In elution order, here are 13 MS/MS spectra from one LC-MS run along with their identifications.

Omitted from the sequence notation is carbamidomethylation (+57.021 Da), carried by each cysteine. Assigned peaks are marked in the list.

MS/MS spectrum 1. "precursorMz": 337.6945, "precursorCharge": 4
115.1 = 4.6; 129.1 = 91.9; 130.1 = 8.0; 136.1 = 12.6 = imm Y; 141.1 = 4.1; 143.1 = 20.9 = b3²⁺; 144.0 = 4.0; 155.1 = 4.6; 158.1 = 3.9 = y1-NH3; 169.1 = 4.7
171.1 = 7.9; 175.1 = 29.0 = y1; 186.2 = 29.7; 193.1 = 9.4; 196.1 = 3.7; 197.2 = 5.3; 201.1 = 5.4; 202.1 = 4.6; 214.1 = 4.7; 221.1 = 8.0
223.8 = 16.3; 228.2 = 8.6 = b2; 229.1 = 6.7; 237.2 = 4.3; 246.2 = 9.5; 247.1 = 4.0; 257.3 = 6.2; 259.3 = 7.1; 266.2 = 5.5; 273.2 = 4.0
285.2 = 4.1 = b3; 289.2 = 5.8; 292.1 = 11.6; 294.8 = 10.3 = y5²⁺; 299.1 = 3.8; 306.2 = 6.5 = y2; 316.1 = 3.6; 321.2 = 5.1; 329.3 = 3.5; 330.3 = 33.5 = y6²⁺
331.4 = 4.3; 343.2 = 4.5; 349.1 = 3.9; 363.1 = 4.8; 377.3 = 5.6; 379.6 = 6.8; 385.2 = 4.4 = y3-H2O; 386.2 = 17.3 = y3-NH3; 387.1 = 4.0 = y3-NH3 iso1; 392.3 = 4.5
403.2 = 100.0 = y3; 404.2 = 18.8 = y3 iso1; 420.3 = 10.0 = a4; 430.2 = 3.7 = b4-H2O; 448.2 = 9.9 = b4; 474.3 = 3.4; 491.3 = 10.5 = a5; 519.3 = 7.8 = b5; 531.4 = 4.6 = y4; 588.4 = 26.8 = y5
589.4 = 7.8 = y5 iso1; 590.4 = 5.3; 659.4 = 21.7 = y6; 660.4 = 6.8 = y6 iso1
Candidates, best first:
1. VKGYAAVAGKPMR 99%

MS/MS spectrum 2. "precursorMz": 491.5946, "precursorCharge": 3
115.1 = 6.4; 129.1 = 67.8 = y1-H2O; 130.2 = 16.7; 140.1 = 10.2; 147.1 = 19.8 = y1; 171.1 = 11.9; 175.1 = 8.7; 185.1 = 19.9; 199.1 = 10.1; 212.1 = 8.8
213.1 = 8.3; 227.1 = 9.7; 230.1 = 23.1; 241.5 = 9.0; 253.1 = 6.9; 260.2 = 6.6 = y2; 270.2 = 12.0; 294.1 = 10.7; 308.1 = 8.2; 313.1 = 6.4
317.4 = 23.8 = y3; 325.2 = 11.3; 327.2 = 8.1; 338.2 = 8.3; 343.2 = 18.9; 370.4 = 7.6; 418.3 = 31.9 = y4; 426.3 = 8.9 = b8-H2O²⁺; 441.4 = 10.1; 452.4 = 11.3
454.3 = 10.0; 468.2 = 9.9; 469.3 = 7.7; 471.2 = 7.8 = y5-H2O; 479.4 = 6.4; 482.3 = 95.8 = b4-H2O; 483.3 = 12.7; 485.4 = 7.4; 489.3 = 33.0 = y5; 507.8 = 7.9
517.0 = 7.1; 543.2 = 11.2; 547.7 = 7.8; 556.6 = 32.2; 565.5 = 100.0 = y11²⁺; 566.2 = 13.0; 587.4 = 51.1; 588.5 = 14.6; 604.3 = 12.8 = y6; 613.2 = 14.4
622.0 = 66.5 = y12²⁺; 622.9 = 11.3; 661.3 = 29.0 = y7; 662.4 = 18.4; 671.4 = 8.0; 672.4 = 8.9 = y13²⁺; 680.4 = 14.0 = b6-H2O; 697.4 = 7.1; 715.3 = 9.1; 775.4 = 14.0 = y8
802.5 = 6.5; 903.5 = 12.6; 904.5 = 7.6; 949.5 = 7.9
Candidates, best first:
1. ETLRPTNGDATGLK 99%

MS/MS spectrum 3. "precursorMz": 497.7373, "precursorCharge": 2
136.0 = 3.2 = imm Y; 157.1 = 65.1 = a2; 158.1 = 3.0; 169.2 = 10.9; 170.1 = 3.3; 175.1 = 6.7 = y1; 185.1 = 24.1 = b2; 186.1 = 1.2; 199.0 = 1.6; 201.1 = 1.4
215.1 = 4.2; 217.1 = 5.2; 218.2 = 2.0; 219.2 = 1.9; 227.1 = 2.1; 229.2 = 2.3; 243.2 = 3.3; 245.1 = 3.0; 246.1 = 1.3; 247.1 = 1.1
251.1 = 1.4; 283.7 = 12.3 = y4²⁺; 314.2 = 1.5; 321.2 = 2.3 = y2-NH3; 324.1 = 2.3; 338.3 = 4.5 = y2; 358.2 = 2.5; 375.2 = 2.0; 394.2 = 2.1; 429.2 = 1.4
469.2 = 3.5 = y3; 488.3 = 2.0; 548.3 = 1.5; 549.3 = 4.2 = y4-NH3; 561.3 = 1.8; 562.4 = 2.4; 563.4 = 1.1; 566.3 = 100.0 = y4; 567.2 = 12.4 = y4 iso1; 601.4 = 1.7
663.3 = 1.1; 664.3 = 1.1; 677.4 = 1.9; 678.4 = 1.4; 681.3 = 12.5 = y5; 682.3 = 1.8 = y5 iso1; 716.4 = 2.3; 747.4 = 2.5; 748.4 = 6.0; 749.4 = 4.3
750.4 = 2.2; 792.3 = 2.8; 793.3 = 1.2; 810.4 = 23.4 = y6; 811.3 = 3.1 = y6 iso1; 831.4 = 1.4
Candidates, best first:
1. ALEDPMYR 99%

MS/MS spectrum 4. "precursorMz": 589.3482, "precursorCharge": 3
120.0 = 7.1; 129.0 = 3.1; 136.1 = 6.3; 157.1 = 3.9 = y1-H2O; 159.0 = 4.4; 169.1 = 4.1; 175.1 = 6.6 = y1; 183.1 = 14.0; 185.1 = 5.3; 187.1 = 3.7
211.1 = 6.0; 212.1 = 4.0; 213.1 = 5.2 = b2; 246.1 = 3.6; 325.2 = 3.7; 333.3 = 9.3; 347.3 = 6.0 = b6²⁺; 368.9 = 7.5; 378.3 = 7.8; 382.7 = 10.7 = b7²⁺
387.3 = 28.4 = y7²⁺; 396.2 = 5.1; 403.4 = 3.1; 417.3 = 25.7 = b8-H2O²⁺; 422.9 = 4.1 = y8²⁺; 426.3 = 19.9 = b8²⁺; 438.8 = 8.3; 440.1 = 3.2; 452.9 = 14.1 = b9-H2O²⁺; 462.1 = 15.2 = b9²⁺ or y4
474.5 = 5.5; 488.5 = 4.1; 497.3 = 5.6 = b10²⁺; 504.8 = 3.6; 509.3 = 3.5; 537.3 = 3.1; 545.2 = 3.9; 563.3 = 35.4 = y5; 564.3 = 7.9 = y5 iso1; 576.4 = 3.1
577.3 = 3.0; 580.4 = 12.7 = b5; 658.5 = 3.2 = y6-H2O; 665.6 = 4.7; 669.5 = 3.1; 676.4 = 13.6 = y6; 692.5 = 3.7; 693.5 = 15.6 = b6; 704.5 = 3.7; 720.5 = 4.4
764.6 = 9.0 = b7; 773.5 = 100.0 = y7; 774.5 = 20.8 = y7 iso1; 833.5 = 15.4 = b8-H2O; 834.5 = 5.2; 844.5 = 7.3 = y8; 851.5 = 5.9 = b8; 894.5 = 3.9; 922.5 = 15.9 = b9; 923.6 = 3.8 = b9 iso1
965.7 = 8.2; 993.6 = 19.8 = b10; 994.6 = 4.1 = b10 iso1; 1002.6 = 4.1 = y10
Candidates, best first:
1. IVRPNLASAAPITSVTR 99%

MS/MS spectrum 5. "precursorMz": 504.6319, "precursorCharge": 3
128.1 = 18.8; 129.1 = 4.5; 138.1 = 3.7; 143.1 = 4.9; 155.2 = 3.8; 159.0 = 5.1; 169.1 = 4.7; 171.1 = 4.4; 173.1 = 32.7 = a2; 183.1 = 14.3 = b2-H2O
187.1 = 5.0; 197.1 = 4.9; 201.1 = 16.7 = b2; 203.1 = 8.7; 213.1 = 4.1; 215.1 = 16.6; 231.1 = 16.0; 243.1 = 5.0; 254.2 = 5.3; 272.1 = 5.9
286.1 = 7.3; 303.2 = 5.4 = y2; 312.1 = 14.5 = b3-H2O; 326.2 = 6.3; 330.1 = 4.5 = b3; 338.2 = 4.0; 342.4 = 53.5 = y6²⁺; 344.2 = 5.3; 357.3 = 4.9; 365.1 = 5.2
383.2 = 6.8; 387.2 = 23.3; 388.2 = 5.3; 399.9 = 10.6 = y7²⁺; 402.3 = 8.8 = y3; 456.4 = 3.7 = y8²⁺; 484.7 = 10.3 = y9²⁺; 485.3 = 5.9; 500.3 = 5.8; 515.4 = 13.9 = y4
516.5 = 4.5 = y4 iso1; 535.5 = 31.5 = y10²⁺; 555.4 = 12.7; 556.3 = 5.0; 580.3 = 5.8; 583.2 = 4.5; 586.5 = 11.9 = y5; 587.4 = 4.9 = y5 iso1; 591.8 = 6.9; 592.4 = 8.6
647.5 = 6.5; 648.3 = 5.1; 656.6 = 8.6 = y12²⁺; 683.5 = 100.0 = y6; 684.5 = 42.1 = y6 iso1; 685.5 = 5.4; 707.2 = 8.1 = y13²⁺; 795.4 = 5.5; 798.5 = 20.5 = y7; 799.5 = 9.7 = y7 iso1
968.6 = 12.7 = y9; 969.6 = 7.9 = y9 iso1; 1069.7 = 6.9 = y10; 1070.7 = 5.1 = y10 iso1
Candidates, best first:
1. VTELTGLDPALVRK 99%

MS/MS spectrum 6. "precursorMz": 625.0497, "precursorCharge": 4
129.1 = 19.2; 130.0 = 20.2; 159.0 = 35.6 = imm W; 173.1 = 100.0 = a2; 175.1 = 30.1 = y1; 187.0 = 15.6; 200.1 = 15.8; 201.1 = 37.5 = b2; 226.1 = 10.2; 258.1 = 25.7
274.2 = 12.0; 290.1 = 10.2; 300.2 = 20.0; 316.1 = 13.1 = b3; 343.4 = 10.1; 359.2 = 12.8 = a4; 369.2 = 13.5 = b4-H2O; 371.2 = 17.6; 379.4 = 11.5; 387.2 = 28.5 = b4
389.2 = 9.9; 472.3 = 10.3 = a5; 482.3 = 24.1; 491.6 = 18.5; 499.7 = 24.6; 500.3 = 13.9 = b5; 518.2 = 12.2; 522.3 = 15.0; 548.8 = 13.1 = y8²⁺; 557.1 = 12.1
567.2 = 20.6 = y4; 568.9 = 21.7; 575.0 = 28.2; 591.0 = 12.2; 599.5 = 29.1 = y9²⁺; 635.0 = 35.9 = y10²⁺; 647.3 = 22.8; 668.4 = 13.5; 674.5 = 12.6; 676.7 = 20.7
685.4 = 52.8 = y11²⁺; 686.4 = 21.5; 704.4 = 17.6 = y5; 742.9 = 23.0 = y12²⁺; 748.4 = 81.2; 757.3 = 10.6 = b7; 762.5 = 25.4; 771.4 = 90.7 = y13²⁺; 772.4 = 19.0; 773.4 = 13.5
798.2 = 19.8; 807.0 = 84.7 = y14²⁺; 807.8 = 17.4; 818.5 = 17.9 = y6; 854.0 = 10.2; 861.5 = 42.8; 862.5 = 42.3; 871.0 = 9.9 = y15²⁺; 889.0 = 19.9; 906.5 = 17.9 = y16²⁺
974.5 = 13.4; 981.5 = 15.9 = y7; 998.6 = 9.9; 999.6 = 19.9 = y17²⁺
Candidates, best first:
1. TVDAIWAQAGDTATDYNHYTKR 99%

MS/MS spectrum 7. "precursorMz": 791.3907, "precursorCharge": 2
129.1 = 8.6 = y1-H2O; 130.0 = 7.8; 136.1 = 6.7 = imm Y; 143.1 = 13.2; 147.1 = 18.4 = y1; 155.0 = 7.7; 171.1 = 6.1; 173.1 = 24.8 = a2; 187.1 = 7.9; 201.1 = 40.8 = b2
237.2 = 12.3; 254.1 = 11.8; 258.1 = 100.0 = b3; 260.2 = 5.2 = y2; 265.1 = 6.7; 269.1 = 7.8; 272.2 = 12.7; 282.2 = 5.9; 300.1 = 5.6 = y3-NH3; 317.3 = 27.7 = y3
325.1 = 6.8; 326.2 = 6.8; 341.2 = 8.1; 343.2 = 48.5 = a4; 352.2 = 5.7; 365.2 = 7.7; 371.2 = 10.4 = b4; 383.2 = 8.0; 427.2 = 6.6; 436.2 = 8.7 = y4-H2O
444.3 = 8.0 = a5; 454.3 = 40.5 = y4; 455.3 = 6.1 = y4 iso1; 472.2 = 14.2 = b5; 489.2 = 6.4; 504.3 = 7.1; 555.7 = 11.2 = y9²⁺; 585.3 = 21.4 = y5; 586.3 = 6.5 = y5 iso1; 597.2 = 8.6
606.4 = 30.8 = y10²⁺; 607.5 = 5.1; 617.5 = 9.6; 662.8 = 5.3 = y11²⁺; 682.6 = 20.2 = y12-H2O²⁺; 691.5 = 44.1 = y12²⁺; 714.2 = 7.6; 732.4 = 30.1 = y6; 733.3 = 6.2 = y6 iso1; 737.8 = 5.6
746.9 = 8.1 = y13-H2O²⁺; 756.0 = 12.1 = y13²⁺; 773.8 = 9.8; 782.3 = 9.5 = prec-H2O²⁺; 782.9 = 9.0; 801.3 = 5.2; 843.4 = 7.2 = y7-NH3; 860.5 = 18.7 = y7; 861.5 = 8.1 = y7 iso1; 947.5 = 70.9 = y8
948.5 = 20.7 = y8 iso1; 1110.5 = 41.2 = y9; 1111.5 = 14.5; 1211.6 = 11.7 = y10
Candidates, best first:
1. AEGLTYSQFMHGLK 99%

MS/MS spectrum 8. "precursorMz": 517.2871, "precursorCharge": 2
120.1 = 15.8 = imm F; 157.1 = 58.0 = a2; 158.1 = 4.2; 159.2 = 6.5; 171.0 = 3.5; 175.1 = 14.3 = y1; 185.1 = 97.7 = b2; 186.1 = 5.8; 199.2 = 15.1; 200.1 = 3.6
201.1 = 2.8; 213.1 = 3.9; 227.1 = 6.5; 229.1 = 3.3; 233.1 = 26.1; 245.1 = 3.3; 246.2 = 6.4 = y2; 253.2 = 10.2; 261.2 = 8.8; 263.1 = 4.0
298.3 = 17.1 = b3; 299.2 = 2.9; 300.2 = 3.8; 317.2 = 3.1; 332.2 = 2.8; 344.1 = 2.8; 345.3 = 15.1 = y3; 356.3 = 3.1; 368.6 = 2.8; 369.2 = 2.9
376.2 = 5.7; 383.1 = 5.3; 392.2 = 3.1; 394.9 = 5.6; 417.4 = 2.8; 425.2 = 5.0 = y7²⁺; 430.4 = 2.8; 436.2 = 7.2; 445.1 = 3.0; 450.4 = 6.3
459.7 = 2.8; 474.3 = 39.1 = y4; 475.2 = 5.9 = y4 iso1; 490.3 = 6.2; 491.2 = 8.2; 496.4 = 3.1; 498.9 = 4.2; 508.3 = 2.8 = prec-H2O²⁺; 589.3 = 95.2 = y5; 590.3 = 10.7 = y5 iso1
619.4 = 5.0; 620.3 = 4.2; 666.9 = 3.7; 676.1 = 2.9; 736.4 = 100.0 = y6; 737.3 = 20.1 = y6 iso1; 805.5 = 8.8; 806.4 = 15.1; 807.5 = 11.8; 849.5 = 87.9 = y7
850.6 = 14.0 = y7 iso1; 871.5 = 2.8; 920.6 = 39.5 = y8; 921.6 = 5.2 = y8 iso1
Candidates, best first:
1. IALFDEVAR 99%

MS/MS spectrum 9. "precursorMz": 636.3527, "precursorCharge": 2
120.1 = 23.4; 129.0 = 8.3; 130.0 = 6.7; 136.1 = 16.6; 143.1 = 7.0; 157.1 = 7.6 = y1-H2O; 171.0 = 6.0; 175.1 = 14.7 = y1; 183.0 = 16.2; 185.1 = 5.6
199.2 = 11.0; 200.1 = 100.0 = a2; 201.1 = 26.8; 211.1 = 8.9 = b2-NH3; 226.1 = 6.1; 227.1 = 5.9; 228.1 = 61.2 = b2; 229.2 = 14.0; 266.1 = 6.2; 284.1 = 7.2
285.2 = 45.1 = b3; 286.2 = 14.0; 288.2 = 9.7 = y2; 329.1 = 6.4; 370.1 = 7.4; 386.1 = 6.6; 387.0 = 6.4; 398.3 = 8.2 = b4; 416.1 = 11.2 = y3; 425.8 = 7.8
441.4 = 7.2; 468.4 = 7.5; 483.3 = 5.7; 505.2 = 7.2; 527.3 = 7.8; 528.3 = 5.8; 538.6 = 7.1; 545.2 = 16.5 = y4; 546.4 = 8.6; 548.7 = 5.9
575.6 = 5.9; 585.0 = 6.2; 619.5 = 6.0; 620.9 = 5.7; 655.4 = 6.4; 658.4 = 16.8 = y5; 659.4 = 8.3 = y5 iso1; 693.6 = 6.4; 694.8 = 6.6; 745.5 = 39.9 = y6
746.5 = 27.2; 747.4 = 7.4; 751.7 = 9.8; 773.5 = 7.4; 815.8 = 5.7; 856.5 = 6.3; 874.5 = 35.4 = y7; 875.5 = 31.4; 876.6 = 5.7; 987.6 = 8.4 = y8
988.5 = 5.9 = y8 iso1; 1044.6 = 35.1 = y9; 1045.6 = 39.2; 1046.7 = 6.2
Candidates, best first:
1. NLGLESLEQLR 99%

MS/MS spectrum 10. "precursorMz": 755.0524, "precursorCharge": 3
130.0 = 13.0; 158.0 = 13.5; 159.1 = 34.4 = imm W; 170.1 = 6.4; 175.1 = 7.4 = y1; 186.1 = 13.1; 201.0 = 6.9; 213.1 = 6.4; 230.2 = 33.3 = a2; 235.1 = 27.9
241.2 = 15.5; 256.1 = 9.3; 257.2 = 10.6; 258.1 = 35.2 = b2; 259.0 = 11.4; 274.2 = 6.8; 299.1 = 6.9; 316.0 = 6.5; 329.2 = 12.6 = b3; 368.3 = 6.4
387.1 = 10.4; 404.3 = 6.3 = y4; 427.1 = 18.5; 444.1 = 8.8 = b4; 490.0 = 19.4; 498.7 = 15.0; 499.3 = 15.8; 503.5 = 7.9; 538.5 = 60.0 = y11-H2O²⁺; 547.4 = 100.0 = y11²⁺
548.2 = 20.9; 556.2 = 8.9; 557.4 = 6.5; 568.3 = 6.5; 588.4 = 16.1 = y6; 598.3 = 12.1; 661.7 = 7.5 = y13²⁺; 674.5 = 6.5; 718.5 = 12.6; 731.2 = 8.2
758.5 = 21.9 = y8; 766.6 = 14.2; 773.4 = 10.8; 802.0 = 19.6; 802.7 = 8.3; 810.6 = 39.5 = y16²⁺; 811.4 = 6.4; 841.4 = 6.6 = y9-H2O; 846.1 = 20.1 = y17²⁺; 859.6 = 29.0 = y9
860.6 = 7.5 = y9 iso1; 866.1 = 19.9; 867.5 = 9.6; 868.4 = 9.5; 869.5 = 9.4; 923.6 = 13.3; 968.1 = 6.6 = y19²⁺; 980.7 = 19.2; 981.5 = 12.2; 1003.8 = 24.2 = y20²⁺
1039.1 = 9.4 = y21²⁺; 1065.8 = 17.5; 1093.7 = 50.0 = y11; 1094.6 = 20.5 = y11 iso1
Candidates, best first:
1. WAADEAGQILDPHTGIALSAAR 99%

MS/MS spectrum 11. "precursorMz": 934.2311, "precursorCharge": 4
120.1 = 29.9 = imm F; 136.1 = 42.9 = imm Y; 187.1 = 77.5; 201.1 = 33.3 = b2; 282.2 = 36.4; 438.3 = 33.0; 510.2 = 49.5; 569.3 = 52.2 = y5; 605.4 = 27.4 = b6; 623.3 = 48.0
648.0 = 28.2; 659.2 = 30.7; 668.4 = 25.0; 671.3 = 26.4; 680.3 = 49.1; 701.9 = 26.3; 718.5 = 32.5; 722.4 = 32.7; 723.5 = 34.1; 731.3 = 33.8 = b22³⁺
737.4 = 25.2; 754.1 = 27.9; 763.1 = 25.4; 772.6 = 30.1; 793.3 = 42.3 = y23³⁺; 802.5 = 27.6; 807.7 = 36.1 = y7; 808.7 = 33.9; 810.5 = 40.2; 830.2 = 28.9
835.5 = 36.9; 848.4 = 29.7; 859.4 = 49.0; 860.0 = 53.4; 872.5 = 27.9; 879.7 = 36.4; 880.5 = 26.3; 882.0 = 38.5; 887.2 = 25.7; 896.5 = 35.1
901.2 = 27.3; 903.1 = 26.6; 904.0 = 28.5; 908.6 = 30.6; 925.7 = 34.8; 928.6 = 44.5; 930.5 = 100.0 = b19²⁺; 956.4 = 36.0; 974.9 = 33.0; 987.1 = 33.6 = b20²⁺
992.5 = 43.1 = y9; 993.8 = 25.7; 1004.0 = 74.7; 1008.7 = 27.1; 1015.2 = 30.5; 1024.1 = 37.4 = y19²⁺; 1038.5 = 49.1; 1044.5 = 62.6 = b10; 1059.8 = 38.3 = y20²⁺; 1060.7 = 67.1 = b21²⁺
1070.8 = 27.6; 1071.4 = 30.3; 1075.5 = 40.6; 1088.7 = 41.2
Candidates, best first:
1. VTVPAHPVDKVVDTTGAGDLFAAGFLYGQTHGHDLK 90%

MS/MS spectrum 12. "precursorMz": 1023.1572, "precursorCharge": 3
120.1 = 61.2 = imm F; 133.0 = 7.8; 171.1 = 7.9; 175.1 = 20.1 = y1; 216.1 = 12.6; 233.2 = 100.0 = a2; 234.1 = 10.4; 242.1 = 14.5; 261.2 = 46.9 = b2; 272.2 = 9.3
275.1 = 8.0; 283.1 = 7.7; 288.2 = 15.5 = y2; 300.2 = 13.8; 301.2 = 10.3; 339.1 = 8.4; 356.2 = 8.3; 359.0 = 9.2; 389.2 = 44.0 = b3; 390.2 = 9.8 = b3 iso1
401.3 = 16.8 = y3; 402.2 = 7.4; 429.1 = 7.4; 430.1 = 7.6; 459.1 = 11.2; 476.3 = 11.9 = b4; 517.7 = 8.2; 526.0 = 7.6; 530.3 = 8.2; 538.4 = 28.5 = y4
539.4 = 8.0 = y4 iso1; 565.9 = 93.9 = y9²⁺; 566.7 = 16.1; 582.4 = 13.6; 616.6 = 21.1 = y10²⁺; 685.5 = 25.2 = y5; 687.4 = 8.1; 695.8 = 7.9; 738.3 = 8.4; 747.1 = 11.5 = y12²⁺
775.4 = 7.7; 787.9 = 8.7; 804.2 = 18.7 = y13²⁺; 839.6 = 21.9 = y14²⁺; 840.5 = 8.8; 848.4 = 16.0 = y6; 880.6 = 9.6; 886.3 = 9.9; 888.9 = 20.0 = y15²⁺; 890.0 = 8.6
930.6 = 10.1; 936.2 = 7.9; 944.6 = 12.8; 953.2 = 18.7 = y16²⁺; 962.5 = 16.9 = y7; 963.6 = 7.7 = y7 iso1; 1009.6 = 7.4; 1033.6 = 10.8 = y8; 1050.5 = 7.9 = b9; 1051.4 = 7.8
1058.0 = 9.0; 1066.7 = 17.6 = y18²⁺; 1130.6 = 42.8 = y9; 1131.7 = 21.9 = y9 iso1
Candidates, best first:
1. FLQSCANDNIQVANCTTPANYFHLLR 99%

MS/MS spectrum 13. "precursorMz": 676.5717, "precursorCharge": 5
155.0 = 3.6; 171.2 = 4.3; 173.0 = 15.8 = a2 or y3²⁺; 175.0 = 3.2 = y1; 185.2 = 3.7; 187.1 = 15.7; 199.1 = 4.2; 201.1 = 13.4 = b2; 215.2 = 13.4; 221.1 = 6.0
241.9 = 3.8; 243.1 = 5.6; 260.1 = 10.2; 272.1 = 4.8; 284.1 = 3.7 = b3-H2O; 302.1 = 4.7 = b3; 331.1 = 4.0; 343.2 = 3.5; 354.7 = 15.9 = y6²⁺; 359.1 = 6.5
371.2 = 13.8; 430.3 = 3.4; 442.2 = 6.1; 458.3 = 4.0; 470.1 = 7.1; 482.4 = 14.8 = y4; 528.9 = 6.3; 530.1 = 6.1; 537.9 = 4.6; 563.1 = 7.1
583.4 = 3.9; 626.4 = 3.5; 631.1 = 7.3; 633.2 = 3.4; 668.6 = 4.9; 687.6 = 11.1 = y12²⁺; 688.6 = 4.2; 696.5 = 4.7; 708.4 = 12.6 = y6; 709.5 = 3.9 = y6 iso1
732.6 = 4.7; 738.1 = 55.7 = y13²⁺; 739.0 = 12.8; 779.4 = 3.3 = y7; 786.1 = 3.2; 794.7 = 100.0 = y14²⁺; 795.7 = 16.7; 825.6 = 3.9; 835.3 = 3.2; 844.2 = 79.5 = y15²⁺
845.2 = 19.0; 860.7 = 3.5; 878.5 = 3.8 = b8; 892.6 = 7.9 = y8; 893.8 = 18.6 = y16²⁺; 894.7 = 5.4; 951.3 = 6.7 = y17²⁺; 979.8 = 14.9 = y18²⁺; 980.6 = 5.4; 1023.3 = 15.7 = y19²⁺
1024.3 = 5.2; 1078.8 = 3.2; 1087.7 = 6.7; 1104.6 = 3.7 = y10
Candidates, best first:
1. AETFSKLTLTLESGDVVITLRPDLAPEHVAR 99%

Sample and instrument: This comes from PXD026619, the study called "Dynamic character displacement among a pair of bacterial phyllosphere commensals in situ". Organisms in this study: Rhizobium sp. Leaf68 and Sphingomonas sp. Leaf257. Protease: trypsin. Mass spectrometer Orbitrap Fusion, fragmentation HCD. Fragment m/z values are accurate only to about 0.5.